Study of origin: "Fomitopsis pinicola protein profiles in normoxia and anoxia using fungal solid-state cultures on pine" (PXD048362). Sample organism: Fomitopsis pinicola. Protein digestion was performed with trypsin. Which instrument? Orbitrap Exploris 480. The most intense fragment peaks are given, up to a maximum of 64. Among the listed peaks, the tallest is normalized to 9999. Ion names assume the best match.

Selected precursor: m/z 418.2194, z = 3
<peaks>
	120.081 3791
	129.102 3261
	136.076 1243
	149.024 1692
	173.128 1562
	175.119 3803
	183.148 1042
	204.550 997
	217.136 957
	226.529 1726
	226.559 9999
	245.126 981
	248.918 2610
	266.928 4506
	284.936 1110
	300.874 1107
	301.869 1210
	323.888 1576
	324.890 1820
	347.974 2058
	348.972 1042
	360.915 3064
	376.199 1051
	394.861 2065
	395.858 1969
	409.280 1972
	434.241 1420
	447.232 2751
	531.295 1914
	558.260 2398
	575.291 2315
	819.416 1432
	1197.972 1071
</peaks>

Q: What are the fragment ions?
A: 120.081: F immonium | 175.119: y1 | 245.126: y2-NH3 | 376.199: y3 | 434.241: b4 | 447.232: y4 | 531.295: b5 | 558.260: y5-NH3 | 575.291: y5 | 819.416: y7

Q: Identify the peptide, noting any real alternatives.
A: TGKFPFQANSR - confident, 99%